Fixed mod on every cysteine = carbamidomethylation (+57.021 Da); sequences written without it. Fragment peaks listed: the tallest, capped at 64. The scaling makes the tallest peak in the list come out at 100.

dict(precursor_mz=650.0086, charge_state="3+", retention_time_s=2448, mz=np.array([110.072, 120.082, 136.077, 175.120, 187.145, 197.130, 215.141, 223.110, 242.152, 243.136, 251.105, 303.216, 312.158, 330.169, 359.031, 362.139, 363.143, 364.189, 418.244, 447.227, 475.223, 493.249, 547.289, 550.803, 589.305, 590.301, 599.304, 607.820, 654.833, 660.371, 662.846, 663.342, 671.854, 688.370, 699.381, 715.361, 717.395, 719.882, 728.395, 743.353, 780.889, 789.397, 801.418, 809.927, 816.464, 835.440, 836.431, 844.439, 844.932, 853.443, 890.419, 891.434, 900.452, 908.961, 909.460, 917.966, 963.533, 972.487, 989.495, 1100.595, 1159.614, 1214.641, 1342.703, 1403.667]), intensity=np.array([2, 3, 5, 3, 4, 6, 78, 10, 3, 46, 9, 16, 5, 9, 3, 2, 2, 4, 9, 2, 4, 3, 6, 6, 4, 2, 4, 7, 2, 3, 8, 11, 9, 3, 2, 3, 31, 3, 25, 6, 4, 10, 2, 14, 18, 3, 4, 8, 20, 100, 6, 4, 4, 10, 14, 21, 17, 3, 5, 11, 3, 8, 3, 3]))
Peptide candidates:
  LESYLQNHFVGLEDRK, probability 0.99
Modified residues: none
Molecular formula: C87H134N24O27
Calculated mass: 1946.9850 Da
Precursor mass error: +9.7 ppm
Matched intensity: 86%
Backbone bonds with an ion: 14 of 15
Source protein: Terminal nucleotidyltransferase 5A (TENT5A, Q96IP4)
Protein positions: 336-351
Measured neutral mass: 1947.004 Da
Order not shown by the fragments: R15-K16
Matched peaks: 303.216 y(2), 418.244 y(3), 547.289 y(4), 660.371 y(5), 717.395 y(6), 816.464 y(7), 963.533 y(8), 1100.595 y(9), 550.803 y(9)^2, 1214.641 y(10), 607.820 y(10)^2, 1342.703 y(11), 671.854 y(11)^2, 728.395 y(12)^2, 809.927 y(13)^2, 853.443 y(14)^2, 917.966 y(15)^2, 243.136 b(2), 330.169 b(3), 493.249 b(8)^2, 699.381 y(6)-18, 599.304 y(10)-17^2, 662.846 y(11)-18^2, 663.342 y(11)-17^2, 719.882 y(12)-17^2, 801.418 y(13)-17^2, 844.439 y(14)-18^2, 844.932 y(14)-17^2, 908.961 y(15)-18^2, 909.460 y(15)-17^2, 312.158 b(3)-18, 475.223 b(4)-18, 215.141 a(2), 223.110 internal-SY-28, 242.152 internal-LQ, 251.105 internal-SY, 364.189 internal-SYL, 110.072 H immonium, 120.082 F immonium, 136.077 Y immonium

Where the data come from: Biological source: Homo sapiens. The proteins were cleaved with trypsin. Spectra were acquired by HCD fragmentation.